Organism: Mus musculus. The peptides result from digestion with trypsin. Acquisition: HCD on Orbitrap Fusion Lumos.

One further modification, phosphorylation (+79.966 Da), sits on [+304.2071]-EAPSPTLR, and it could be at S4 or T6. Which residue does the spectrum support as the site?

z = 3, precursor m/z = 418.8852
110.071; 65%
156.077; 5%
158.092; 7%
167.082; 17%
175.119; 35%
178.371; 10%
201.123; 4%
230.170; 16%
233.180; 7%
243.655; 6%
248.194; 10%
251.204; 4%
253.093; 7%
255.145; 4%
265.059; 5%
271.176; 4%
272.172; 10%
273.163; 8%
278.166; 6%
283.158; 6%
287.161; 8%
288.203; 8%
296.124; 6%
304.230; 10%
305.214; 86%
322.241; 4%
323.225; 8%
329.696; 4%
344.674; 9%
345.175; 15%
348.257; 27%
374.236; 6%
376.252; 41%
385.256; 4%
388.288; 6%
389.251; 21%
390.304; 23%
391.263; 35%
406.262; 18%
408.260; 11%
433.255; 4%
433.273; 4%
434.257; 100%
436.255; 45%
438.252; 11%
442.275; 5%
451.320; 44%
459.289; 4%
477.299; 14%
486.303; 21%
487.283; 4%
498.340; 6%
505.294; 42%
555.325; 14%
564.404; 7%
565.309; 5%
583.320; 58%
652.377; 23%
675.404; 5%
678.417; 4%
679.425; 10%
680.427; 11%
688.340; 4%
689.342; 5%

The modification is located at S4, i.e. [+304.2071]-EAPS[+79.9663]PTLR. The modification must be on S4, not on T6, to fit y4(2+) at 243.655, y3 at 389.251 and y4 at 486.303.

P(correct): 99%
Peak assignments: 158.09 (y1-NH3) | 175.12 (y1) | 243.66 (y4(2+)) | 271.18 (y2-NH3) | 278.17 (y5-H3PO4(2+)) | 288.20 (y2) | 305.21 (whole tag) | 389.25 (y3) | 406.26 (a1) | 434.26 (b1) | 477.30 (a2) | 486.30 (y4) | 487.28 (b2-H2O) | 505.29 (b2) | 555.33 (y5-H3PO4) | 652.38 (y6-H3PO4)